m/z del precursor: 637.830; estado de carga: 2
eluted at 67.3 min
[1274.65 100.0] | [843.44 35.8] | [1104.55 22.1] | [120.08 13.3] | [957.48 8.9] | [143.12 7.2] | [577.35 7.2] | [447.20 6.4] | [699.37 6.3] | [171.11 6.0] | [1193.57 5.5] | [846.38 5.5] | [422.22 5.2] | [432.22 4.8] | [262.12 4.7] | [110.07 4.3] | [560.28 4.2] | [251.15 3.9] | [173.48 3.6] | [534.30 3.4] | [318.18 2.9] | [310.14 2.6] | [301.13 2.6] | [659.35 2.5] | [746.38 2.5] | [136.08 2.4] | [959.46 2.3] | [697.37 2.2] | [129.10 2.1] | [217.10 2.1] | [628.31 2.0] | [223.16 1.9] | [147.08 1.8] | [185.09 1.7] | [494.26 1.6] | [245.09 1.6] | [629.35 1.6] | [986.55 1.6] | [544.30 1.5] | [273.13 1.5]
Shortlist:
- AVFNPSVLHYQ, 99%
PTMs: none | Intensity explained: 85% | Bond coverage: 9 of 10 | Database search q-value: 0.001 | Species: Homo sapiens | Precursor neutral mass: 1273.645 Da | Residues whose order the peaks leave open: A1-V2
Annotation: {"imm(H)": 110.07, "imm(F)": 120.08, "imm(Y)": 136.08, "a2": 143.12, "y1": 147.08, "b2": 171.11, "int(PS)": 185.09, "int(LH-28)": 223.16, "int(LH)": 251.15, "int(FN)": 262.12, "int(HY-28)": 273.13, "int(HY)": 301.13, "y2": 310.14, "b3": 318.18, "y7^2+": 422.22, "b4": 432.22, "y3": 447.20, "int(PSVLH)": 534.30, "y4": 560.28, "y5": 659.35, "b7-18": 697.37, "y6": 746.38, "y7": 843.44, "y8": 957.48, "y9": 1104.55, "precursor": 1274.65}

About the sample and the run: The sample analysed here came from Homo sapiens. Sample conditions: run type: fraction series; strain: SK-N-MC expressing HLA-A*02:01; material: cells; health: Ewing sarcoma; treatment: untreated; extract: HLA class I peptides (bb7.2 immunoprecipitation); fraction: 2. Prep note: protease digestion skipped. Instrument of acquisition: Orbitrap Fusion.